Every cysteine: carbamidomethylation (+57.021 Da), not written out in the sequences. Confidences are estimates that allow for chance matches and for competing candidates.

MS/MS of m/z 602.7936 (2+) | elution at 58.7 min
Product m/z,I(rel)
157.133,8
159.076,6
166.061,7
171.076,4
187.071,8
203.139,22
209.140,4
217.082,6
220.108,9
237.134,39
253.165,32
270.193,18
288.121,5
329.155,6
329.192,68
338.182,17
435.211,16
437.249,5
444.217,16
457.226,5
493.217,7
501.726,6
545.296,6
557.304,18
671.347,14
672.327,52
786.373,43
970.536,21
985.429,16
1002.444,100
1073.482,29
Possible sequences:
* IRTGEDNTDAI [confident, 99%]
Modified residues: none
Chemical formula: C48H81N15O21
Explained intensity: 65%
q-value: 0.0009
Measured neutral mass: 1203.573 Da
Stretches of unproven order: I1-R2, T3-E5
Annotation: 159.076 internal TG | 187.071 internal GE | 203.139 y2 | 217.082 internal TD | 253.165 b2-NH3 | 270.193 b2 | 435.211 b8-H2O++ | 444.217 b8++ | 493.217 b9-NH3++ | 501.726 b9++ | 557.304 b5 | 672.327 b6 | 786.373 b7 | 985.429 b9-NH3 | 1002.444 b9 | 1073.482 b10

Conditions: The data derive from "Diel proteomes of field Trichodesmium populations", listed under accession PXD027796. Sample conditions: organism: Trichodesmium; material: colonies of mixed morphology; setting: open ocean surface, subtropical Atlantic; extract: SDS protein extract, tryptic digest. Protease: trypsin. Acquisition instrument: Q Exactive HF.